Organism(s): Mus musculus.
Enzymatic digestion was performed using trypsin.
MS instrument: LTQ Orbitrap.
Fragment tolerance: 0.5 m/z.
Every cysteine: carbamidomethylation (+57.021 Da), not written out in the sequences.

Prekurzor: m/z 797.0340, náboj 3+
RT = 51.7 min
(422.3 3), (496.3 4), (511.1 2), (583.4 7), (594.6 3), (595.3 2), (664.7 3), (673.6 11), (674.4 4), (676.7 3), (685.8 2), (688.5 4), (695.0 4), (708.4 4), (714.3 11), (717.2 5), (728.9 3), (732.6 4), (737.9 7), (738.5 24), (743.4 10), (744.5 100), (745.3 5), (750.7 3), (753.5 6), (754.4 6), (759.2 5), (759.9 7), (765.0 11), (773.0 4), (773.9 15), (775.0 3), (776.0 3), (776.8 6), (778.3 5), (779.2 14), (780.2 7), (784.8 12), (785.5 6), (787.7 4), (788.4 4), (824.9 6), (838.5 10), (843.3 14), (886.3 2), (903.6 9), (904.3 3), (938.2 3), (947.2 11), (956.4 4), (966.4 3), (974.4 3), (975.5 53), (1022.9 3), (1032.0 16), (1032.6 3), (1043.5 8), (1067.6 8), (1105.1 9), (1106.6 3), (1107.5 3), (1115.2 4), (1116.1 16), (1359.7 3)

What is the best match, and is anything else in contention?
ASPALGSGHHDGSGDSLEMSSLDR[Label:13C(6)] (prob. 99%)

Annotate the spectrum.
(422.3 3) unassigned, (496.3 4) y4, (511.1 2) unassigned, (583.4 7) y5, (594.6 3) unassigned, (595.3 2) unassigned, (664.7 3) unassigned, (673.6 11) b15(2+), (674.4 4) unassigned, (676.7 3) unassigned, (685.8 2) unassigned, (688.5 4) unassigned, (695.0 4) unassigned, (708.4 4) unassigned, (714.3 11) y6, (717.2 5) unassigned, (728.9 3) unassigned, (732.6 4) unassigned, (737.9 7) y14(2+), (738.5 24) unassigned, (743.4 10) unassigned, (744.5 100) y22(3+), (745.3 5) unassigned, (750.7 3) unassigned, (753.5 6) unassigned, (754.4 6) unassigned, (759.2 5) unassigned, (759.9 7) unassigned, (765.0 11) b17-18(2+), (773.0 4) unassigned, (773.9 15) b17(2+), (775.0 3) unassigned, (776.0 3) unassigned, (776.8 6) unassigned, (778.3 5) b9, (779.2 14) unassigned, (780.2 7) unassigned, (784.8 12) unassigned, (785.5 6) unassigned, (787.7 4) unassigned, (788.4 4) unassigned, (824.9 6) unassigned, (838.5 10) b18(2+), (843.3 14) y7, (886.3 2) unassigned, (903.6 9) y17(2+), (904.3 3) unassigned, (938.2 3) unassigned, (947.2 11) y18(2+), (956.4 4) y8, (966.4 3) unassigned, (974.4 3) unassigned, (975.5 53) y19(2+), (1022.9 3) unassigned, (1032.0 16) y20(2+), (1032.6 3) unassigned, (1043.5 8) y9, (1067.6 8) y21(2+), (1105.1 9) b23(2+), (1106.6 3) unassigned, (1107.5 3) unassigned, (1115.2 4) unassigned, (1116.1 16) y22(2+), (1359.7 3) y13